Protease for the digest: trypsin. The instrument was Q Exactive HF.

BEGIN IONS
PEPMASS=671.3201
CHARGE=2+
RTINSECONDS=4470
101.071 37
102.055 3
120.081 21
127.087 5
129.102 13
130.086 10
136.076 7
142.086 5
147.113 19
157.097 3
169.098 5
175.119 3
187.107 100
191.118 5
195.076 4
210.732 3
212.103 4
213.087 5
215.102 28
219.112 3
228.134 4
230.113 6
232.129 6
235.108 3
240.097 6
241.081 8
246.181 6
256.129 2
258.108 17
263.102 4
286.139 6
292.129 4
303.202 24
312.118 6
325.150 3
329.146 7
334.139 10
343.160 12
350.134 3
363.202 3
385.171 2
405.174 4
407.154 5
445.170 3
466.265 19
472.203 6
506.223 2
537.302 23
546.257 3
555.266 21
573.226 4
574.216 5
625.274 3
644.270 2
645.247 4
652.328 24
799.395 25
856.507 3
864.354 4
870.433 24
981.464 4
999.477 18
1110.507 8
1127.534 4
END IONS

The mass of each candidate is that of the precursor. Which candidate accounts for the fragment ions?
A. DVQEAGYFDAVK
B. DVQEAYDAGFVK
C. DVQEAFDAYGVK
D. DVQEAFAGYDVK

Option C: DVQEAFDAYGVK. Matches among the b and y ions: 9 for A, 9 for B, 13 for C and 11 for D.

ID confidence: confident, 99%
Identified fragments: 187.107 [a2] | 101.071 [imm Q] | 215.102 [b2] | 799.395 [y7] | 303.202 [y3] | 652.328 [y6] | 870.433 [y8] | 537.302 [y5] | 120.081 [imm F] | 555.266 [y10-H2O++] | 147.113 [y1] | 466.265 [y4] | 999.477 [y9] | 258.108 [int(QE)] | 129.102 [y1-H2O] | 343.160 [b3] | 334.139 [int(AFD)] | 130.086 [y1-NH3] | 1110.507 [y10-NH3] | 136.076 [imm Y] | 329.146 [int(QEA)] | 230.113 [int(QE-CO)] | 472.203 [b4] | 246.181 [y2] | 240.097 [int(QE-H2O)] | 407.154 [int(DAYG)] | 191.118 [int(AF-CO)] | 1127.534 [y10] | 292.129 [int(AYG)] | 981.464 [y9-H2O] | 263.102 [int(FD)] | 228.134 [int(VQ)] | 405.174 [int(AFDA)] | 102.055 [imm E] | 235.108 [int(AY)] | 219.112 [int(AF)] | 157.097 [int(GV)] | 325.150 [b3-H2O] | 350.134 [int(DAY)]